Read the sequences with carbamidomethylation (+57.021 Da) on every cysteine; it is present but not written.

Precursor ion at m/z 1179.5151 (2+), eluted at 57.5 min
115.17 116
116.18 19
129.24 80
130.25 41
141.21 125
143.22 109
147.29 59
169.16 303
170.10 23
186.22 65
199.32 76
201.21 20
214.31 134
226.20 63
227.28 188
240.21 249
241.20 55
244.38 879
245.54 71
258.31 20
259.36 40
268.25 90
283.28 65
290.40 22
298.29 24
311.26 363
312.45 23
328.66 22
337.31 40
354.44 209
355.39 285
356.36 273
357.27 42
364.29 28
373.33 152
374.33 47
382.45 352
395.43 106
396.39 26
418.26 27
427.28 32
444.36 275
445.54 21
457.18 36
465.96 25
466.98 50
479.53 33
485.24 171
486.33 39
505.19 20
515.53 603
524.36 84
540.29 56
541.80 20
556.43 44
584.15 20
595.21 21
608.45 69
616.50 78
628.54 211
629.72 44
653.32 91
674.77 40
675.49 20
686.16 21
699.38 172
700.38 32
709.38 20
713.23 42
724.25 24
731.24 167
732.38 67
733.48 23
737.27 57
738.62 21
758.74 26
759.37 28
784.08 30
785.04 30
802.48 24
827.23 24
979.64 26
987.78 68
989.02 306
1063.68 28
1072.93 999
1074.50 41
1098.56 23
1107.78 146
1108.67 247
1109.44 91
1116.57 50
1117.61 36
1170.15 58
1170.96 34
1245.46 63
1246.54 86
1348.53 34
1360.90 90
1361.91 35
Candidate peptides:
- AAAPAPEEEMDECEQALAAEPK with an M+1 precursor (confidence 65%)
- AAAPAPEEEMDECEQ(deam)ALAAEPK (confidence 10%)
Either deamidation, or the instrument picked a heavier isotope.
Observed mass: 2357.016 Da (M+1 peak)
Explained peaks, assuming the first: 115.17 is a2, 129.24 is y1-18, 143.22 is b2, 147.29 is y1, 186.22 is a3, 214.31 is b3, 226.20 is y2-18, 227.28 is y2-17, 244.38 is y2, 283.28 is a4, 311.26 is b4, 354.44 is a5, 355.39 is y3-18, 364.29 is b5-18, 373.33 is y3, 374.33 is y3 isotope, 382.45 is b5, 427.28 is y4-17, 444.36 is y4, 445.54 is y4 isotope, 479.53 is b6, 515.53 is y5, 608.45 is b7, 628.54 is y6, 629.72 is y6 isotope, 699.38 is y7, 700.38 is y7 isotope, 1072.93 is y19^2+, 1116.57 is y10, 1117.61 is y10 isotope, 1360.90 is y12, 1361.91 is y12 isotope

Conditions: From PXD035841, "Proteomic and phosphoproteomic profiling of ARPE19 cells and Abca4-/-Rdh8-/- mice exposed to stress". Species listed for the study: Homo sapiens and Mus musculus. Sample details: genotype: Abca4-/-Rdh8-/- double knockout; material: retina. Proteins were digested with trypsin. Spectra were recorded on Orbitrap Fusion Lumos using HCD fragmentation. Fragment masses are of low resolution, good to about 0.5 m/z.